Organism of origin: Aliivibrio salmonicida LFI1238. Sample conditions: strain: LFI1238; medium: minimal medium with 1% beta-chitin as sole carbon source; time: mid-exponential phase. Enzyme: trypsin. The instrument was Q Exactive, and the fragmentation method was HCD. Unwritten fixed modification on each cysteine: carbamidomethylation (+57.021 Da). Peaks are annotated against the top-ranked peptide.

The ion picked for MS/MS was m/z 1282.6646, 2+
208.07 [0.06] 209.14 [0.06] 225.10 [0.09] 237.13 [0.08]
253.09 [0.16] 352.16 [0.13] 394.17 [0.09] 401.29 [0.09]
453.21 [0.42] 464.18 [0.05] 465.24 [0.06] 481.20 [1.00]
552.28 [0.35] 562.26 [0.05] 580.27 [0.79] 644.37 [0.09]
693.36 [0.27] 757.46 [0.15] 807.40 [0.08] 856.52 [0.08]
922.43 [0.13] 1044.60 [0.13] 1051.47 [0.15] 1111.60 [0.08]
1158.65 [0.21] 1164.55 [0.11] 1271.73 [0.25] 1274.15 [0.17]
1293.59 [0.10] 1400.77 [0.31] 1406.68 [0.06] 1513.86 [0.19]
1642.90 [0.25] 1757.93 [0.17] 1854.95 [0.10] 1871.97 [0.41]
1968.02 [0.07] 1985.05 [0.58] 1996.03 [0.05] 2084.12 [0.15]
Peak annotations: 481.20 [b4+], 580.27 [b5+], 1985.05 [y17+], 453.21 [a4+], 1871.97 [y16+], 552.28 [a5+], 1400.77 [y12+], 693.36 [b6+], 1271.73 [y11+], 1642.90 [y14+], 1158.65 [y10+], 1513.86 [y13+], 1757.93 [y15+], 1274.15 [precursor-NH3++], 253.09 [int(DH)], 2084.12 [y18+], 757.46 [y6+], 1051.47 [b9+], 1044.60 [y9+], 922.43 [b8+], 352.16 [int(DHV)], 1164.55 [b10+], 1854.95 [y16-NH3+], 1293.59 [b11+], 644.37 [y5+], 225.10 [int(DH-CO)], 401.29 [y3+], 807.40 [b7+], 856.52 [y7+], 237.13 [int(HV)], 1968.02 [y17-NH3+], 1406.68 [b12+], 209.14 [int(HV-CO)], 465.24 [int(IDHV)], 562.26 [b5-H2O+]
Match: DIDHVINDEIELNSTVLNELIR (prob. 0.99)
PTMs: none | Matched intensity: 96% | Cleavages seen: 14 of 21 | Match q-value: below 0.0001 | Protein: Exported protein, putative phage protein (VSAL_I1922, B6EGM7) | Position in protein: 124-145 | Measured neutral mass: 2563.315 Da